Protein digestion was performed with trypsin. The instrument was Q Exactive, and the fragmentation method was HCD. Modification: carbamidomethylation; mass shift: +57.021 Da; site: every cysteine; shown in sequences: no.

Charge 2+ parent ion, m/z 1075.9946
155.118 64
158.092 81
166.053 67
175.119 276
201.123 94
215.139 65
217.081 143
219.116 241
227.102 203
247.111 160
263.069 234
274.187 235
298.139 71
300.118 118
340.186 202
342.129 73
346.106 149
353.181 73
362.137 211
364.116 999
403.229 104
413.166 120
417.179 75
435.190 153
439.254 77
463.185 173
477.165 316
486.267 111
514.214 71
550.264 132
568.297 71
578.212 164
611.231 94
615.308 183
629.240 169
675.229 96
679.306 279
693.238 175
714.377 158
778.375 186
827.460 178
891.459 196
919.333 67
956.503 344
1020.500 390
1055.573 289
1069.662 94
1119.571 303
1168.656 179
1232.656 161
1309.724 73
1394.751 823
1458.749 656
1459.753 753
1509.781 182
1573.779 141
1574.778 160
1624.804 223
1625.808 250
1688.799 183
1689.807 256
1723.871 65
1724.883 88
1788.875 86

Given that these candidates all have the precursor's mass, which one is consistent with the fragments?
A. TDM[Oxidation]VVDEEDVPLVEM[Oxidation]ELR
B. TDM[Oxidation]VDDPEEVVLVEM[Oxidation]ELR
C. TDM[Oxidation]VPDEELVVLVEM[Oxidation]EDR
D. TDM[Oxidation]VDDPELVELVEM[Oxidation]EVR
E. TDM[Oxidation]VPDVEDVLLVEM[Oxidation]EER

Best fit: D

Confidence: 99%
Fragment annotation: 158.092 (y1-NH3) | 175.119 (y1) | 217.081 (b2) | 219.116 (int M[Oxidation]V-CO) | 227.102 (int PE) | 247.111 (int M[Oxidation]V) | 263.069 (int DM[Oxidation]) | 274.187 (y2) | 300.118 (b3-CH4SO) | 340.186 (int PEL) | 342.129 (int DPE) | 346.106 (b3-H2O) | 362.137 (int DM[Oxidation]V) | 364.116 (b3) | 403.229 (y3) | 435.190 (a4) | 439.254 (int PELV) | 463.185 (b4) | 477.165 (int DM[Oxidation]VD) | 486.267 (y4-CH4SO) | 514.214 (b5-CH4SO) | 550.264 (y4) | 568.297 (int PELVE) | 578.212 (b5) | 615.308 (y5-CH4SO) | 629.240 (b6-CH4SO) | 675.229 (b6-H2O) | 679.306 (y5) | 693.238 (b6) | 714.377 (y6-CH4SO) | 778.375 (y6) | 827.460 (y7-CH4SO) | 891.459 (y7) | 919.333 (b8) | 956.503 (y8-CH4SO) | 1020.500 (y8) | 1055.573 (y9-CH4SO) | 1119.571 (y9) | 1168.656 (y10-CH4SO) | 1232.656 (y10) | 1394.751 (y12-CH4SO) | 1458.749 (y12) | 1459.753 (y12+i) | 1509.781 (y13-CH4SO) | 1573.779 (y13) | 1574.778 (y13+i) | 1624.804 (y14-CH4SO) | 1625.808 (y14-CH4SO+i) | 1688.799 (y14) | 1689.807 (y14+i) | 1723.871 (y15-CH4SO) | 1724.883 (y15-CH4SO+i)